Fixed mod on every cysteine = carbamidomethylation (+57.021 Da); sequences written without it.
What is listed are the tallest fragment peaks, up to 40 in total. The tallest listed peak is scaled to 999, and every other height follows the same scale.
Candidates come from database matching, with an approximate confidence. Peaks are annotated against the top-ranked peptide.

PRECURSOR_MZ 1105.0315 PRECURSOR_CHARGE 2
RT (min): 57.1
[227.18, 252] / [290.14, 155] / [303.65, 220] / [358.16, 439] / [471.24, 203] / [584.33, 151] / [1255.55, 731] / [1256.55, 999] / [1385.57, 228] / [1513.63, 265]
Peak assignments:
b2: 227.18
y2: 290.14
int(LDE): 358.16
b5: 584.33
y10: 1255.55
y10 iso1: 1256.55
Top candidate: LLLDELGAEPADCLFFDDR
Reliability: tentative
Observed mass: 2208.048 Da

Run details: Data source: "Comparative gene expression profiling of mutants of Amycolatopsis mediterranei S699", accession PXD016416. The sample derives from Amycolatopsis mediterranei S699. Conditions of this sample: material: cells. Peptides were generated by digestion with trypsin. Note that the instrument was Q Exactive.